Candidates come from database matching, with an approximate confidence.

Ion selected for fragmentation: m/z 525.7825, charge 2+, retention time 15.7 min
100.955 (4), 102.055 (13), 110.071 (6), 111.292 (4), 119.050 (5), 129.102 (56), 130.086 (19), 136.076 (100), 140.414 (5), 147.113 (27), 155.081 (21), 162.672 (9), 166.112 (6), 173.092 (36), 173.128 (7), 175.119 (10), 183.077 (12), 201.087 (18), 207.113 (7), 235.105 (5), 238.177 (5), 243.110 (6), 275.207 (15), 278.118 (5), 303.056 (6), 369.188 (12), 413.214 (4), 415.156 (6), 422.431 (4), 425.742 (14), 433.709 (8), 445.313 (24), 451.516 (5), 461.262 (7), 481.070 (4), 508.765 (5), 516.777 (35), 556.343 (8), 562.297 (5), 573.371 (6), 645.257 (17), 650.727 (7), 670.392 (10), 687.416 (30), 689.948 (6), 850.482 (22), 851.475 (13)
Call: EAYNQGLKK
Reliability: 99%
Modifications: none | Elemental formula: C46H75N13O15 | Monoisotopic mass: 1049.5506 Da | Precursor mass error: -0.1 ppm | Bonds covered: 7 of 8 | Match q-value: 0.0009 | Protein: Pre-mRNA-processing factor 6 (PRPF6, O94906) | Species: Homo sapiens | Residues whose order the peaks leave open: G6-L7
Assignments: 102.055 a1; 129.102 y1-H2O; 130.086 y1-NH3; 136.076 imm(Y); 147.113 y1; 173.092 a2; 183.077 b2-H2O; 201.087 b2; 207.113 int(AY-CO); 235.105 int(AY); 243.110 int(NQ); 275.207 y2; 413.214 int(NQGL); 425.742 y7²⁺; 445.313 y4; 461.262 y8²⁺; 516.777 parent-H2O²⁺; 556.343 y5-NH3; 573.371 y5; 645.257 b6-H2O; 670.392 y6-NH3; 687.416 y6; 850.482 y7

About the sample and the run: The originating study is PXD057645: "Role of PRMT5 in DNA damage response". Biological source: Homo sapiens. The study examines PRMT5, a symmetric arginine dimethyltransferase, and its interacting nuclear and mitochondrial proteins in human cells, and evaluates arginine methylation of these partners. Proteins were subjected to digestion with trypsin. Fragment spectra were generated by HCD and measured on Orbitrap Exploris 240.